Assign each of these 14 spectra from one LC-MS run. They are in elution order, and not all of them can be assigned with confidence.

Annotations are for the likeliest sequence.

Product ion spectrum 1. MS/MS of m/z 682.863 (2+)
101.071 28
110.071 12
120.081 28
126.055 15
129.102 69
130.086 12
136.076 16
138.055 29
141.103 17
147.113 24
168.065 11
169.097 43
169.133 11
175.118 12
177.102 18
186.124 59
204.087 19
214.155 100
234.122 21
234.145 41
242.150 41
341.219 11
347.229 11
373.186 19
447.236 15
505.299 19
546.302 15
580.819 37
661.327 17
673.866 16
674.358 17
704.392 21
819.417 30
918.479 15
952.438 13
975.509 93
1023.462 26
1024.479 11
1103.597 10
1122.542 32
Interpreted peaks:
101.071 imm Q
120.081 imm F
129.102 y_1-H2O
130.086 y_1-NH3
147.113 y_1
186.124 internal KG
234.122 a_2
234.145 y_2
347.229 y_3
373.186 b_3-NH3
447.236 b_4
505.299 y_5
546.302 b_5
661.327 b_6
673.866 prec-H2O++
674.358 prec-NH3++
704.392 y_7
819.417 y_8
918.479 y_9
975.509 y_10
1103.597 y_11
Hits: {"[+57.0215]-GFKGVDAQGTLSK": "likely", "GFK[+57.0215]GVDAQGTLSK": "long shot"}
The doubt is over which residue is modified.

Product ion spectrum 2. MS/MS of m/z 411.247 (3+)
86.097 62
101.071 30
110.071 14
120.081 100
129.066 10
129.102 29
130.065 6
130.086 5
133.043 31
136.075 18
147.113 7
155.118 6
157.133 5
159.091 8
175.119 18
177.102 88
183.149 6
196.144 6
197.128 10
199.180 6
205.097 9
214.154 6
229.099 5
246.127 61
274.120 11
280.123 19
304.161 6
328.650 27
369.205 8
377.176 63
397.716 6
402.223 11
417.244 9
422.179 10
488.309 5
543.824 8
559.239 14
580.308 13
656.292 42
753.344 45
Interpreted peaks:
86.097 imm L/I
101.071 a_2
110.071 imm H
129.066 b_2
129.102 y_1-H2O
130.086 y_1-NH3
147.113 y_1
402.223 b_8-NH3++
488.309 y_8++
543.824 y_9-NH3++
Hits: {"GAQILLHSHKK": "long shot"}

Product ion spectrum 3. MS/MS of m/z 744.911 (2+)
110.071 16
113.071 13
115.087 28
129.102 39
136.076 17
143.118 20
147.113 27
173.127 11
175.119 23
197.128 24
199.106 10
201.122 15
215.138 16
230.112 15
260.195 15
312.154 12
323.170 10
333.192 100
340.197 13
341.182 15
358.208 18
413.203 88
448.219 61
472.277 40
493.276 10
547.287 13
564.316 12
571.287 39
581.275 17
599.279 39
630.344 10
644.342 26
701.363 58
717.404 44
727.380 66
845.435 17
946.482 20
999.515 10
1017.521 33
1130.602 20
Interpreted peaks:
129.102 y_1-H2O
147.113 y_1
173.127 a_2
201.122 b_2
260.195 y_2
340.197 b_3-NH3
472.277 y_4
630.344 y_6
845.435 y_8
946.482 y_9
999.515 y_10-H2O
1017.521 y_10
1130.602 y_11
Hits: {"LSRLATNTSAPDLK at M+2": "very likely"}
Chemical formula: C63H111N19O22
Theoretical neutral mass: 1485.8151 Da

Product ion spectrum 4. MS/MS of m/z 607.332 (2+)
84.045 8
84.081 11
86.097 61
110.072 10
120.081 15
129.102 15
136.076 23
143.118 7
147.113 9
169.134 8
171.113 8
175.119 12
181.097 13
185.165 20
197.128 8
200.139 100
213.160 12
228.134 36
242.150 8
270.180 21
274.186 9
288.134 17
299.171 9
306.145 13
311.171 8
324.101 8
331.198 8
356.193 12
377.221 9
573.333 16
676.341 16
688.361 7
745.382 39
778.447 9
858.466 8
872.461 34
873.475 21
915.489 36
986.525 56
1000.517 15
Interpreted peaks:
84.045 imm E-H2O
86.097 imm L/I
143.118 internal GL-CO
171.113 internal GL
175.119 y_1
200.139 a_2
228.134 b_2
242.150 internal LAG
274.186 y_2
299.171 b_3
356.193 b_4
573.333 y_5
688.361 y_6
745.382 y_7
858.466 y_8
915.489 y_9
986.525 y_10
Hits: {"[+57.0215]-GLAGLGDVAEVR": "likely"}

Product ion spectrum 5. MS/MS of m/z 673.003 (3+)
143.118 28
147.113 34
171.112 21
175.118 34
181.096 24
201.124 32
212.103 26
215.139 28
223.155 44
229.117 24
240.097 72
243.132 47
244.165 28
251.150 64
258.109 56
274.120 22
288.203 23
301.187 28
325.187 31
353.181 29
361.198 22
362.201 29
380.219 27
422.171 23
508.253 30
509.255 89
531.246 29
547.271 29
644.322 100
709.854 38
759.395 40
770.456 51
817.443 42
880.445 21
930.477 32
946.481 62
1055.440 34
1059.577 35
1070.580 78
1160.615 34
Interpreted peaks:
147.113 y_1
201.124 y_2-NH3
240.097 b_2-H2O
258.109 b_2
353.181 b_3-H2O
547.271 y_5
709.854 y_13++
759.395 y_14++
817.443 y_8
880.445 y_16++
946.481 y_9
1059.577 y_10
1160.615 y_11
Hits: {"EQIEVEETIEAAKAEEAK": "near certain"}
Chemical formula: C85H141N21O35
Theoretical neutral mass: 2015.9899 Da

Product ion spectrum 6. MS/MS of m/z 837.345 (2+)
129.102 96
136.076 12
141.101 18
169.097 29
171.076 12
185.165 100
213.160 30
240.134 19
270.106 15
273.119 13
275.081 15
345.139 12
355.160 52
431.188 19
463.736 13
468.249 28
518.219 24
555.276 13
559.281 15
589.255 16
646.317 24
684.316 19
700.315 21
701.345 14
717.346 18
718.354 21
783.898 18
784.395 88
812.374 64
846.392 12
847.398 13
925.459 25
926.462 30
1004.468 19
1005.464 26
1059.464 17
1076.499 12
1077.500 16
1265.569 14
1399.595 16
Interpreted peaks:
129.102 y_1-H2O
136.076 imm Y
275.081 b_2
700.315 y_12++
1059.464 y_9
1399.595 y_12
Hits: {"C[+57.0215]NPGWDAFQGAC[+57.0215]YK": "toss-up"}

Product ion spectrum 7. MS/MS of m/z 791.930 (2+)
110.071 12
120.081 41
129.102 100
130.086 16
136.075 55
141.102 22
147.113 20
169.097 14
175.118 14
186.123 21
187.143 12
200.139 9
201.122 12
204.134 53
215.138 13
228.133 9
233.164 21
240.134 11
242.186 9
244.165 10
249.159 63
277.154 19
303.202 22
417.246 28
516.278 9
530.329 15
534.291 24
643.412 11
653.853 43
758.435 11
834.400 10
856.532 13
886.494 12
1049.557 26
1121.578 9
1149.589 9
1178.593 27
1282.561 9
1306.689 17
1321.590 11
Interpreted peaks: no ion series assigned
Hits: no reliable match

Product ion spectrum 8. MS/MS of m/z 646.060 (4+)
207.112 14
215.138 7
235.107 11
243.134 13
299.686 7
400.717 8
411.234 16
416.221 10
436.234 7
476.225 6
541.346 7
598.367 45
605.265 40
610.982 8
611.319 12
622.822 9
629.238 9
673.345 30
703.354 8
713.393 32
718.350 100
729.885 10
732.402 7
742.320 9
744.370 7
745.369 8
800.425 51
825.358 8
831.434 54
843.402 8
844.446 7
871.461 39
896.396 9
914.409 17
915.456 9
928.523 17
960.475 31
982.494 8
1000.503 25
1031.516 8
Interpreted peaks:
400.717 y_8++
703.354 y_7
800.425 y_8
843.402 y_17-H2O++
928.523 y_9
Hits: {"FEEKASSPSGKMGGEEKPIGAGEEK at M+2": "toss-up"}

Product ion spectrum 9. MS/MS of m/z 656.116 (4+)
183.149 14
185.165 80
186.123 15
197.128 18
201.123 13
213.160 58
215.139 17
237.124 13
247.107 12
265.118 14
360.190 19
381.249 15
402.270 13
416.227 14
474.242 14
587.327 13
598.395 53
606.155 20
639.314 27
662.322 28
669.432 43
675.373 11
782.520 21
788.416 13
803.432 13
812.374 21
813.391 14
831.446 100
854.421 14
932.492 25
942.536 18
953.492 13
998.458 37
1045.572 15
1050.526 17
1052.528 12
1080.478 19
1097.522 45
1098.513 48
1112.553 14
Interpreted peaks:
185.165 a_2
186.123 internal GK
197.128 internal PV
201.123 y_2-NH3
213.160 b_2
381.249 internal PIGL
402.270 y_4
598.395 y_6
669.432 y_7
782.520 y_8
803.432 y_22+++
831.446 b_15-NH3++
942.536 y_9
Hits: {"VLKEFHQAGKPIGLC[+57.0215]C[+57.0215]IAPVLAAK at M+1": "toss-up", "VLKEFHQ[+0.9840]AGKPIGLC[+57.0215]C[+57.0215]IAPVLAAK": "long shot"}
The extra dalton could be deamidation or an isotope peak.

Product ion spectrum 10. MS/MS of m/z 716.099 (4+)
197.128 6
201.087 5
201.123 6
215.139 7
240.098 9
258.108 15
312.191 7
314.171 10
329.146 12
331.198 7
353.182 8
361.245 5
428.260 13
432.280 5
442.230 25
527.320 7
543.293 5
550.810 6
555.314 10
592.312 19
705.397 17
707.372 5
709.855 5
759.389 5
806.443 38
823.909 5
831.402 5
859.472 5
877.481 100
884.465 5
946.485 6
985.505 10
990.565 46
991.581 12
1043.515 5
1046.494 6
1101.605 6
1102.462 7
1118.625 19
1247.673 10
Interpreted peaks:
201.123 y_2-NH3
709.855 y_13++
759.389 y_14++
823.909 y_15++
946.485 y_9
Hits: {"YTSHVQEEQIEVEETIEAAKAEEAK": "toss-up"}

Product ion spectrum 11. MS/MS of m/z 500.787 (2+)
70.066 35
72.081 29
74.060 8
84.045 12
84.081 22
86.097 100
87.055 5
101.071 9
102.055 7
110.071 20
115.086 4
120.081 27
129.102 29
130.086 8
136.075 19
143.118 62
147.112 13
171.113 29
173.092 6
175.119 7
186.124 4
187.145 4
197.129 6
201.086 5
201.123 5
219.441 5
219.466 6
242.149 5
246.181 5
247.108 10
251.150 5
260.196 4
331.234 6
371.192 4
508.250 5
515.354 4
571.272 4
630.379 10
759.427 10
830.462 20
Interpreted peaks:
84.045 imm E-H2O
84.081 imm K-NH3
86.097 imm L/I
102.055 imm E
129.102 y_1-H2O
130.086 y_1-NH3
143.118 a_2
147.112 y_1
171.113 b_2
173.092 internal AE-CO
201.086 internal AE
242.149 b_3
260.196 y_2
331.234 y_3
371.192 b_4
515.354 y_5
630.379 y_6
759.427 y_7
830.462 y_8
Hits: {"GLAEDLAALK": "near certain"}
Chemical formula: C44H77N11O15
Theoretical neutral mass: 999.5601 Da

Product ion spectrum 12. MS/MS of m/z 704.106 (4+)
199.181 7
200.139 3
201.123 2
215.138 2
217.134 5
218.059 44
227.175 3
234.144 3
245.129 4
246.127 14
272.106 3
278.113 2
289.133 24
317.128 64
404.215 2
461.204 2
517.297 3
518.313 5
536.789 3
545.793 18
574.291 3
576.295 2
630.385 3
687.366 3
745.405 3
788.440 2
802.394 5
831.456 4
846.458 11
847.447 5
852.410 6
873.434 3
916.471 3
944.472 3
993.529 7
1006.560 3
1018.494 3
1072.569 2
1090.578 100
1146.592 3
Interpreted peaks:
199.181 internal LL-CO
200.139 y_2-H2O
201.123 y_2-NH3
215.138 internal TI
217.134 internal PF-CO
218.059 internal C[+57.0215]G
227.175 internal LL
245.129 internal PF
289.133 internal KC[+57.0215]
317.128 internal C[+57.0215]GV
404.215 y_4
461.204 internal PFTD
517.297 y_5
536.789 y_10-H2O++
545.793 y_10++
574.291 b_10++
630.385 y_6
745.405 y_7
846.458 y_8
852.410 b_15-NH3++
993.529 y_9
1072.569 y_10-H2O
1090.578 y_10
Hits: {"EFQRVTISGEEKC[+57.0215]GVPFTDLLDAAK at M+3": "very likely"}
Chemical formula: C123H196N32O41S
Theoretical neutral mass: 2809.3956 Da

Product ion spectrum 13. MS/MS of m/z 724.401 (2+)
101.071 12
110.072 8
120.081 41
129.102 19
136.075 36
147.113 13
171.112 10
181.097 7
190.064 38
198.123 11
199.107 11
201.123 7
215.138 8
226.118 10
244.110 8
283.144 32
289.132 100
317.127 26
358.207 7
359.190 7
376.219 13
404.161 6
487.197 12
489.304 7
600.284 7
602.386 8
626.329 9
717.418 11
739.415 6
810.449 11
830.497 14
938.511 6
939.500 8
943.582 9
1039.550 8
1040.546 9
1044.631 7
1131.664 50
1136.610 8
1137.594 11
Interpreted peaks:
101.071 imm Q
129.102 y_1-H2O
147.113 y_1
190.064 a_1
215.138 internal TL
289.132 a_2
317.127 b_2
358.207 y_3-H2O
359.190 y_3-NH3
376.219 y_3
404.161 b_3
487.197 b_4-H2O
489.304 y_4
600.284 b_5-H2O
602.386 y_5
717.418 y_6
830.497 y_7
943.582 y_8
1044.631 y_9
1131.664 y_10
Hits: {"[+57.0215]-C[+57.0215]VSTLLDLIQTK": "long shot"}

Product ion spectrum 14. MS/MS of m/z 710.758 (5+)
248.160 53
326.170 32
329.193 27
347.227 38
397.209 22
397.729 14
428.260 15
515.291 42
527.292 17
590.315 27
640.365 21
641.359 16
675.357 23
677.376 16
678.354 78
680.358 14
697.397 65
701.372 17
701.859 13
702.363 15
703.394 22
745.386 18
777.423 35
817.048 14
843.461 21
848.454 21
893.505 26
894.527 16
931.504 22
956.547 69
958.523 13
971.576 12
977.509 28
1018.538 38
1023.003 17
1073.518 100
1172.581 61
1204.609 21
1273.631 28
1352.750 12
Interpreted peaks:
515.291 y_5
640.365 b_6
1204.609 b_12
1273.631 b_13-H2O
Hits: {"VIAINEVGSSHPSLPSERYRTSGAPPESN[+0.9840]PGDVK at M+1": "long shot", "VIAIN[+0.9840]EVGSSHPSLPSERYRTSGAPPESNPGDVK at M+1": "long shot", "VIAINEVGSSHPSLPSERYRTSGAPPESNPGDVK at M+2": "long shot"}
The extra dalton could be deamidation or an isotope peak.

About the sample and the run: In terms of species, the sample is from Homo sapiens. Conditions of this sample: material: medulla oblongata; clinical group: normal. Cleaved with trypsin. Fragmentation: HCD; instrument: Q Exactive HF.